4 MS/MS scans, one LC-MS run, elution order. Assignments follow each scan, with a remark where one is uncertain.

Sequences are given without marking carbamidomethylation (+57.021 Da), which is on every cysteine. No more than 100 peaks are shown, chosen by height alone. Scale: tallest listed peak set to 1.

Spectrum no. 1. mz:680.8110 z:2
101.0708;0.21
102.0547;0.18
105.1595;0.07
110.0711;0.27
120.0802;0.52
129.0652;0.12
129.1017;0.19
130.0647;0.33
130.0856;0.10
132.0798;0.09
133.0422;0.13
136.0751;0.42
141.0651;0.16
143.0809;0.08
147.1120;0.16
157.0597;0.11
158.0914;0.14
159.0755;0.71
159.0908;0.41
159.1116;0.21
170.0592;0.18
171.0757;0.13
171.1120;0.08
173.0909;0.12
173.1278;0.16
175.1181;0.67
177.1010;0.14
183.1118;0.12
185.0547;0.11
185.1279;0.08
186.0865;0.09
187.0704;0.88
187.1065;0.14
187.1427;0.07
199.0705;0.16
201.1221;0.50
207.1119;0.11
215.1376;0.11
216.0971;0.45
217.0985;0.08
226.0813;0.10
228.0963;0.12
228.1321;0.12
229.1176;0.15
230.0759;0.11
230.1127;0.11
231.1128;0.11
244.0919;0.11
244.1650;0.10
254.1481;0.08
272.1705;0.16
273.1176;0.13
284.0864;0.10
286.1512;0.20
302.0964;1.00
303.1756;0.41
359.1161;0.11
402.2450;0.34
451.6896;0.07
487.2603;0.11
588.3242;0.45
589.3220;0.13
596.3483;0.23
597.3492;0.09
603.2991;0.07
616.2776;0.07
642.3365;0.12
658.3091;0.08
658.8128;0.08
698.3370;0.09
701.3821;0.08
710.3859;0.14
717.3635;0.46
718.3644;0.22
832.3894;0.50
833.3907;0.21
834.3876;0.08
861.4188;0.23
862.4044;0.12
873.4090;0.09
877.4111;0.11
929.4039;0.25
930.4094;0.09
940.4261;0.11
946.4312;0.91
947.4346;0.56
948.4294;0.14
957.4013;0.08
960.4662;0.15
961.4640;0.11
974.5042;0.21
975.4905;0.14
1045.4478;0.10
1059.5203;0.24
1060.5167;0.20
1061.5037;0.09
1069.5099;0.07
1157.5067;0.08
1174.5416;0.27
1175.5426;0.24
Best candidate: DADLNDEWVQR
Confidence: 99%
Taxon: Homo sapiens; Peptide ends: one end was not made by the enzyme
Labelled peaks:
immonium Q	101.07
immonium E	102.05
y1-NH3	158.09
a2	159.08
immonium W	159.09
y1	175.12
b2	187.07
int(DL-CO)	201.12
int(LN)	228.13
int(DL)	229.12
int(ND)	230.08
b3-H2O	284.09
y2-NH3	286.15
b3	302.10
y2	303.18
int(NDE)	359.12
y3	402.25
y4	588.32
y4 M+1	589.32
y5	717.36
y5 M+1	718.36
y6	832.39
y6 M+1	833.39
y6 M+2	834.39
y7-NH3	929.40
y7-NH3 M+1	930.41
y7	946.43
y7 M+1	947.43
y7 M+2	948.43
y8	1059.52
y8 M+1	1060.52
y9-NH3	1157.51
y9	1174.54
y9 M+1	1175.54

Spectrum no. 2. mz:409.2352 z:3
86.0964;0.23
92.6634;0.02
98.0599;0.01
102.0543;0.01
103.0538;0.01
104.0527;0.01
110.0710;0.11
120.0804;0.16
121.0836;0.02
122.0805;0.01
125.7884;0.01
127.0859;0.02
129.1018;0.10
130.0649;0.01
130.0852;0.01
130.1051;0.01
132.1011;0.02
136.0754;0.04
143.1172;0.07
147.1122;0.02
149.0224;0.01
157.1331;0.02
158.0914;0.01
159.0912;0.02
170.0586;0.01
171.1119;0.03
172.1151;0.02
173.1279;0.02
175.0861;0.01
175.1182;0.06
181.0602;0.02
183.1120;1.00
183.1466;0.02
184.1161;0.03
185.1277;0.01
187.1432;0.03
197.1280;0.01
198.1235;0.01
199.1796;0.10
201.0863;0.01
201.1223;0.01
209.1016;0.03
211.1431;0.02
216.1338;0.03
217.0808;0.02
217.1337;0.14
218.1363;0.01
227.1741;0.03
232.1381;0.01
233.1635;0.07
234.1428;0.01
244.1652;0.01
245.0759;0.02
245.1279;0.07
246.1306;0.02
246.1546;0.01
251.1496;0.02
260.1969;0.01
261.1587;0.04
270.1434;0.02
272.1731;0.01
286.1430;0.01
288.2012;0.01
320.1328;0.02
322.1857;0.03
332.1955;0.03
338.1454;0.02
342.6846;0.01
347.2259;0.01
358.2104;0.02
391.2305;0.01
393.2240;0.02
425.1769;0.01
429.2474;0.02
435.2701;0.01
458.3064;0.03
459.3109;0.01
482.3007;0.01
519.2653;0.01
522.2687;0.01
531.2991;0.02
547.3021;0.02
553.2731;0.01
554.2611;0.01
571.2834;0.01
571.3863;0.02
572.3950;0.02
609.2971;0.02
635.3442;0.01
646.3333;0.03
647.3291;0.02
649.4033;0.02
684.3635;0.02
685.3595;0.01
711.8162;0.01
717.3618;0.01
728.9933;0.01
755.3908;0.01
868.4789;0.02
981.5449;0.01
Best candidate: PFIAIHAESKL
Confidence: 85%
Peptide ends: one end was not made by the enzyme
Labelled peaks:
immonium L/I	86.10
immonium E	102.05
immonium H	110.07
immonium F	120.08
immonium F M+1	121.08
y1	132.10
a2	217.13
a2 M+1	218.14
b2	245.13
b2 M+1	246.13
y2	260.20
int(HAE-H2O)	320.13
int(AIH)	322.19
int(FIA)	332.20
int(HAE)	338.15
y6++	342.68
y3	347.23
b3	358.21
int(AIHA)	393.22
int(HAES)	425.18
b4	429.25
int(IAIH)	435.27
y5	547.30
y6	684.36
y8	868.48

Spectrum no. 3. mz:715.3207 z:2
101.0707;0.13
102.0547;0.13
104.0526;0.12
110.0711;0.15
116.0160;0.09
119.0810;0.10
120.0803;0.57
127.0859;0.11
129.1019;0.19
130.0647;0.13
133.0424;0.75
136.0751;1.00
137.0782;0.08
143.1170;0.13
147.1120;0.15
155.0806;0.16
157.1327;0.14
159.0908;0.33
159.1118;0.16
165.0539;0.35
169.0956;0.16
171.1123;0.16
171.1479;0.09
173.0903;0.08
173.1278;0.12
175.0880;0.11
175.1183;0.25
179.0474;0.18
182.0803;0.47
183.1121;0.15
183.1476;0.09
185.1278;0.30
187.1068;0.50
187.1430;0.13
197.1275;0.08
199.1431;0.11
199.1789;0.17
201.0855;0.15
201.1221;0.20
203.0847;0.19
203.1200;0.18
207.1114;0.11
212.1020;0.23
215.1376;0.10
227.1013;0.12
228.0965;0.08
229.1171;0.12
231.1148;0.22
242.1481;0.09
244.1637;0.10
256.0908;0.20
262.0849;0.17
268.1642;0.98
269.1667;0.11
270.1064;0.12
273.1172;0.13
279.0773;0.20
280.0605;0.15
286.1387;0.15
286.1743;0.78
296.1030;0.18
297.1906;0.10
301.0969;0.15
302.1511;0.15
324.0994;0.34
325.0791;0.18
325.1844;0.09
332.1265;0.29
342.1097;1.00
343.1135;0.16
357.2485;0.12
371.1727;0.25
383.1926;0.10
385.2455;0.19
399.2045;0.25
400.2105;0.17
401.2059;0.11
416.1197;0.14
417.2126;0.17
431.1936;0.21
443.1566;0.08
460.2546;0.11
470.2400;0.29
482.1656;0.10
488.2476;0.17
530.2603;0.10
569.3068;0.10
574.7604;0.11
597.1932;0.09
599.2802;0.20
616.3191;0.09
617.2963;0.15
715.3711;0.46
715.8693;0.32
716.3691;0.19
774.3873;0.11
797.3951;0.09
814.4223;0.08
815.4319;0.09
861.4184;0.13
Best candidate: VSVVMAEVDGTCY
Confidence: 99%
Taxon: Homo sapiens; Peptide ends: one end was not made by the enzyme
Labelled peaks:
immonium E	102.05
immonium M	104.05
immonium C(cam)	133.04
immonium Y	136.08
immonium Y M+1	137.08
a2	159.11
b2-H2O	169.10
y1	182.08
b2	187.11
b3-H2O	268.16
b3-H2O M+1	269.17
b3	286.17
int(VMA)	302.15
y2-H2O	324.10
int(MAE)	332.13
y2	342.11
y2 M+1	343.11
a4	357.25
b4	385.25
int(SVVM)	417.21
int(VMAE)	431.19
y3	443.16
y4-H2O	482.17
b6-H2O	569.31
y5-H2O	597.19
b8	815.43

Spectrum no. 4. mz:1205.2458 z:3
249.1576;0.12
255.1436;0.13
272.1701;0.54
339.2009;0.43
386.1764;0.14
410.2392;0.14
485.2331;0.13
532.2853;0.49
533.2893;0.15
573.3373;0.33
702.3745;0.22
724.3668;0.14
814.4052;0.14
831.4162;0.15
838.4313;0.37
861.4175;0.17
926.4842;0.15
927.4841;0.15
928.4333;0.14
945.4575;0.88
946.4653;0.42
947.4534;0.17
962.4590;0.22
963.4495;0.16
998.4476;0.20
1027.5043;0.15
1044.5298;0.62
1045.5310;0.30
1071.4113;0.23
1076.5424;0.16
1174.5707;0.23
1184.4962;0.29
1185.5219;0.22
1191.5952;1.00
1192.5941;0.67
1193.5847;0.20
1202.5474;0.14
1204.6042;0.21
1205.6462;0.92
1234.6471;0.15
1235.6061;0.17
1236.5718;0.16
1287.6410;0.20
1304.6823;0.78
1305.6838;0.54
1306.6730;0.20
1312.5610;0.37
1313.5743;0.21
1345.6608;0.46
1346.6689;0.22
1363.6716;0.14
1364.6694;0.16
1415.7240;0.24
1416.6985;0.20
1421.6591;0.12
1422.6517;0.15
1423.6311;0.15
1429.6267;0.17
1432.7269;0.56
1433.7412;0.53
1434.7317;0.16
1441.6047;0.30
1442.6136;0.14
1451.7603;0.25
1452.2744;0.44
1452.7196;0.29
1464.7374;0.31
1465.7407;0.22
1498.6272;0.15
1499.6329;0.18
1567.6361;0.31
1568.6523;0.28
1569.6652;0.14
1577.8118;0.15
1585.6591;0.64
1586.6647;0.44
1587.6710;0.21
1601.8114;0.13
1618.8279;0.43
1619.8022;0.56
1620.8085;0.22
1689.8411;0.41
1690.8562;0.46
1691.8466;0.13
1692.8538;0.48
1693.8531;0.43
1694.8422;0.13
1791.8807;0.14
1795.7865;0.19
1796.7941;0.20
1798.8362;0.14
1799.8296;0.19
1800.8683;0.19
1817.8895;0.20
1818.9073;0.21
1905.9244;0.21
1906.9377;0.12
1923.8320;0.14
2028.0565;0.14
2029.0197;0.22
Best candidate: YLCGAHSDGQLQEGSPIQ[Ammonia-loss]AWQLFVNEESTIPR
Confidence: 20%
Could also be: YLCGAHSDGQLQ[Ammonia-loss]EGSPIQAWQLFVNEESTIPR [10%]; YLCGAHSDGQ[Ammonia-loss]LQEGSPIQAWQLFVNEESTIPR [5%]
Labelled peaks for the leading candidate:
a2	249.16
y2-NH3	255.14
y2	272.17
y5	573.34
y6	702.37
y7-NH3	814.41
y7	831.42
y8-NH3	928.43
y8	945.46
y8 M+1	946.47
b19++	998.45
y9-NH3	1027.50
y9	1044.53
y9 M+1	1045.53
b10-H2O	1071.41
y10-NH3	1174.57
b11-H2O	1184.50
b11-NH3	1185.52
y10	1191.60
y10 M+1	1192.59
b11	1202.55
y11-NH3	1287.64
y11	1304.68
y11 M+1	1305.68
b12-H2O	1312.56
b12-H2O M+1	1313.57
y12-NH3	1415.72
y12	1432.73
y12 M+1	1433.74
b13-H2O	1441.60
b13-H2O M+1	1442.61
b14-H2O	1498.63
b14-NH3	1499.63
b15-H2O	1585.66
b15-H2O M+1	1586.66
b15-H2O M+2	1587.67
y13-NH3	1601.81
y13	1618.83
y14	1689.84
y14 M+1	1690.86
y14 M+2	1691.85
b17-H2O	1795.79
b17-H2O M+1	1796.79
y15	1800.87

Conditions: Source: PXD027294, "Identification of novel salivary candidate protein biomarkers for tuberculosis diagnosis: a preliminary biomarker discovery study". Sample source (organism): Homo sapiens. Experimental condition: material: saliva. Peptides were produced with trypsin as the protease. For these measurements the instrument was Q Exactive and fragmentation was done by HCD.